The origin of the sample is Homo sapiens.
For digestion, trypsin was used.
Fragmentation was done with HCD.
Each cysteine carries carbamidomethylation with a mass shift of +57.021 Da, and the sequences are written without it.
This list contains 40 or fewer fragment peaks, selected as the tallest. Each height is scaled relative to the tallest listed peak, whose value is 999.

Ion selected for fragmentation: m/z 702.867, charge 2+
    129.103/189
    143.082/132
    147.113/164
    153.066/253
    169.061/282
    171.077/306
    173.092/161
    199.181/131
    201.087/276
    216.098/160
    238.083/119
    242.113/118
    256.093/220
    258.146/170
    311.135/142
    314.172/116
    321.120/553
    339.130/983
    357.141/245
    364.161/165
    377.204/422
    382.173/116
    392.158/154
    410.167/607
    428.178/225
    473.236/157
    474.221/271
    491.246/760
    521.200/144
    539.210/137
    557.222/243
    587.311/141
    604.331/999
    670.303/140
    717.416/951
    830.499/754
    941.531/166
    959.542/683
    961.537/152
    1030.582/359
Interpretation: EGSTAQ[Deamidated]LIINTEK
Conf.: firm, 99%
Modified residues: deamidation on Q6 | Elemental formula: C59H101N15O24 | Calculated mass: 1403.7144 Da | Share of listed intensity explained: 65% | Protein match: AP-3 complex subunit beta-1 (AP3B1, O00203) | Residues: 1064-1076 | Stretches of unproven order: E1-T4, T11-E12
Interpreted peaks: 147.113 is y1 | 377.204 is y3 | 491.246 is y4 | 604.331 is y5 | 717.416 is y6 | 830.499 is y7 | 959.542 is y8 | 1030.582 is y9 | 129.103 is y1-H2O | 258.146 is y2-H2O | 473.236 is y4-H2O | 474.221 is y4-NH3 | 941.531 is y8-H2O | 169.061 is b2-H2O | 256.093 is b3-H2O | 357.141 is b4-H2O | 428.178 is b5-H2O | 557.222 is b6-H2O | 670.303 is b7-H2O | 173.092 is TA internal | 201.087 is AQ[Deamidated] internal | 216.098 is NT internal | 314.172 is AQ[Deamidated]L internal